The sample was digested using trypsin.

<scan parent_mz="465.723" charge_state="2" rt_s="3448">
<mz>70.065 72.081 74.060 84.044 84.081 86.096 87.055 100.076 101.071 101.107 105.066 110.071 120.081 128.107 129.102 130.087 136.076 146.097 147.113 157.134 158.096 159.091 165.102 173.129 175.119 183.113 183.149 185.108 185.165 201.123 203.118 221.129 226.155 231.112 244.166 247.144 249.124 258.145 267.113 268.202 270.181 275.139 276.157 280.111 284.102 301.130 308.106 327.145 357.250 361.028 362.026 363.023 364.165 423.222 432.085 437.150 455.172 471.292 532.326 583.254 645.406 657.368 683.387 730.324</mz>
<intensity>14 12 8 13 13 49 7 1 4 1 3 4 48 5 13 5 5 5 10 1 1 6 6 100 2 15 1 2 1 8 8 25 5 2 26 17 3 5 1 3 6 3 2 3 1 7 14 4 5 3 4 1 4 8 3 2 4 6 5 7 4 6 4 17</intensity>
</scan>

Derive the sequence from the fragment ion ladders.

Since the precursor at m/z 465.723 has charge 2+, its neutral mass is 929.431 Da.

Beginning at water plus a proton (19.018), read the y ions from the C-terminus:
y1 147.113: +128.095 = K
y2 276.157: +129.044 = E
y3 423.222: +147.065 = F
y4 583.254: +160.032 = C(+57.02)
y5 730.324: +147.070 = F
Step from the last y ion to MH+: 200.11 = a gap that could be L/I + S, or T + V

Partial sequence: <gap 200.11>FC[Carbamidomethyl]FEK.

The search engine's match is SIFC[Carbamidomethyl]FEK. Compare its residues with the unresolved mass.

SI weighs 200.116, for the gap of 200.11.
Whole peptide: calculated 929.432 Da, measured 929.431.

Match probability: 98%
Ions assigned:
| m/z | ion |
|---|---|
| 147.113 | y_1 +K |
| 276.157 | y_2 +E |
| 423.222 | y_3 +F |
| 583.254 | y_4 +C[Carbamidomethyl] |
| 730.324 | y_5 +F |
| 201.123 | b_2 +SI |
| 129.102 | y_1-H2O |
| 130.087 | y_1-NH3 |
| 258.145 | y_2-H2O |
| 183.113 | b_2-H2O |
| 173.129 | a_2 |
| 280.111 | FC[Carbamidomethyl]-CO internal |
| 308.106 | FC[Carbamidomethyl] internal |
| 437.150 | C[Carbamidomethyl]FE internal |
| 455.172 | FC[Carbamidomethyl]F internal |
| 84.044 | E-H2O immonium |
| 84.081 | K-NH3 immonium |
| 86.096 | L/I immonium |
| 101.107 | K immonium |
| 120.081 | F immonium |